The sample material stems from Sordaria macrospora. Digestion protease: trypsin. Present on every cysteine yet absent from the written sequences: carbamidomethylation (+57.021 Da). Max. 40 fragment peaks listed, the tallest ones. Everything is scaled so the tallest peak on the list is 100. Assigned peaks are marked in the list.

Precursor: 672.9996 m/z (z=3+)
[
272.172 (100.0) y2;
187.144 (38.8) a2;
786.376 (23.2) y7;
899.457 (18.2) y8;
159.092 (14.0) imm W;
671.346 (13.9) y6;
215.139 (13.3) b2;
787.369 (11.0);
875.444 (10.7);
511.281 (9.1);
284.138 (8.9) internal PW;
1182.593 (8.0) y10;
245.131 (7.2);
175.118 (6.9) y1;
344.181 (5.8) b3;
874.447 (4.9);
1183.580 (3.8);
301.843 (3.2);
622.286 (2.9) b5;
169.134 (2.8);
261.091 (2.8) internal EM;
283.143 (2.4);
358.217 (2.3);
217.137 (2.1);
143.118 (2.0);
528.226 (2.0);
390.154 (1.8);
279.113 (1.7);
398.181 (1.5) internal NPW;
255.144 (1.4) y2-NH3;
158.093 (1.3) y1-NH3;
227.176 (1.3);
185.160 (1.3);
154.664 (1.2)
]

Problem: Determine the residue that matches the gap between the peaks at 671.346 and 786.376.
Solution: Spacing 115.030 -> aspartate (D), residue mass 115.027.

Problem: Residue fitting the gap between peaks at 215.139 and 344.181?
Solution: The two peaks differ by 129.042; this matches glutamate (E), residue mass 129.043.

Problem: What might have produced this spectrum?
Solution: TLEMFVNPWIDGLNDPR (0.99)